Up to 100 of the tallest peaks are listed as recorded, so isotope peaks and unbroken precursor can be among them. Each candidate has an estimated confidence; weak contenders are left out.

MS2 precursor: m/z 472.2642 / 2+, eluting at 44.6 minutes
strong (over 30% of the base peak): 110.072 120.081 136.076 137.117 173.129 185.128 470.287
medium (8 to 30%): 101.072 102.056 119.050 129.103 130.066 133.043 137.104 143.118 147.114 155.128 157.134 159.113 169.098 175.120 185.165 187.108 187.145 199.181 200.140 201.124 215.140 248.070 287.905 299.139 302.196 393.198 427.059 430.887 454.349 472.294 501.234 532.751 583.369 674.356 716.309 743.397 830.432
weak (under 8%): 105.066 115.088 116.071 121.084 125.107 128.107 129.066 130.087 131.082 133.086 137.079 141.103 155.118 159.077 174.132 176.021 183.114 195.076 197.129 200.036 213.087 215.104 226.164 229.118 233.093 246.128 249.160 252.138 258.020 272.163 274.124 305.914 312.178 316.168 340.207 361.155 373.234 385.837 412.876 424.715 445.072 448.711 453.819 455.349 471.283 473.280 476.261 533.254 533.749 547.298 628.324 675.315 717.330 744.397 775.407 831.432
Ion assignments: 155.128 -> y1 | 302.196 -> y2 | 373.234 -> y3 | 470.287 -> y4 | 583.369 -> y5 | 743.397 -> y6 | 830.432 -> y7 | 201.124 -> b2 | 361.155 -> b3 | 137.117 -> y1-H2O | 183.114 -> b2-H2O | 173.129 -> a2 | 316.168 -> int PAF | 120.081 -> imm. F | 133.043 -> imm. C(cam) | 121.084 -> imm. F isotope | 174.132 -> a2 isotope | 744.397 -> y6 isotope | 831.432 -> y7 isotope
Best match: LSC[+57.0215]LPAFK[+8.0142] (confidence 99%)
Chemical formula: C37[13C]6H70N8[15N]2O11S; Theoretical neutral mass: 942.5088 Da; Error: +5.3 ppm; Intensity explained: 29%; Bond coverage: 7 of 7; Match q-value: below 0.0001; Precursor neutral mass: 942.514 Da

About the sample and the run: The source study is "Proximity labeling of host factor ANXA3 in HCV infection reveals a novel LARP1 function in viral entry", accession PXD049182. Recorded for this sample: organism: Homo sapiens; hepatitis C virus; strain: Huh7.5; material: cell lysate streptavidin pull-down; extract: biotinylated proteins, streptavidin enrichment, in-gel trypsin digest. Peptides were produced with trypsin as the protease. MS instrument: Q Exactive | fragmentation: HCD.